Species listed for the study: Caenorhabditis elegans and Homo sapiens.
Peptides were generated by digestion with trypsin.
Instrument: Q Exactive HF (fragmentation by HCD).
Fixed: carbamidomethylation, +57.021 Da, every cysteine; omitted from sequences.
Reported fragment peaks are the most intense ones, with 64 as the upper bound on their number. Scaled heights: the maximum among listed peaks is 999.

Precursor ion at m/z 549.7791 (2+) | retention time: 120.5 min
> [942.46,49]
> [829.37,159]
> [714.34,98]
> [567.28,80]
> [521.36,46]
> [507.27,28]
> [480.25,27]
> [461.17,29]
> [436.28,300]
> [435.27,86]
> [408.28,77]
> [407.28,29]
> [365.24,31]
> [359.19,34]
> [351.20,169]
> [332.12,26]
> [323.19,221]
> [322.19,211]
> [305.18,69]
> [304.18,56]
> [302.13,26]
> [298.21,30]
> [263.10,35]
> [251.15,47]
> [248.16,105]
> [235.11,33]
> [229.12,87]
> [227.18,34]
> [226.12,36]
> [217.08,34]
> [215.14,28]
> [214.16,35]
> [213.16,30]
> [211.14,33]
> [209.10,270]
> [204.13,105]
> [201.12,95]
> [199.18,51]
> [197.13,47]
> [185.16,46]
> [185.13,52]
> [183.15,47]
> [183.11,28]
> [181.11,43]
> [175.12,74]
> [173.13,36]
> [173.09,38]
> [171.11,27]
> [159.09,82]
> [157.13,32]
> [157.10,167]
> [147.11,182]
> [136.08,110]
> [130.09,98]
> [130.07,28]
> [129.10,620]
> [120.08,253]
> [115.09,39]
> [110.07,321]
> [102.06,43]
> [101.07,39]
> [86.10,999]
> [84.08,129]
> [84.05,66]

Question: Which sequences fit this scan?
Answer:
1. GVIDFSEFGK [firm, 99%]

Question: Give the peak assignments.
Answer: imm(E-H2O) at 84.05; imm(K-NH3) at 84.08; imm(L/I) at 86.10; imm(E) at 102.06; imm(F) at 120.08; a2 at 129.10; y1-NH3 at 130.09; y1 at 147.11; b2 at 157.10; internal VI-CO at 185.16; internal ID-CO at 201.12; y2 at 204.13; internal VI at 213.16; internal SE at 217.08; internal ID at 229.12; internal FS at 235.11; internal DF at 263.10; y3 at 351.20; y4 at 480.25; y5 at 567.28; y6 at 714.34; y7 at 829.37; y8 at 942.46

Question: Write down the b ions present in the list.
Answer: b2.

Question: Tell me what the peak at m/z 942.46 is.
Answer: mz=942.46; ion=y8; description=the last 8 residues (IDFSEFGK), charge 1+

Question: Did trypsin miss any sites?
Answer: Missed cleavages: none.

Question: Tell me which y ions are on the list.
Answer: y1, y2, y3, y4, y5, y6, y7 and y8.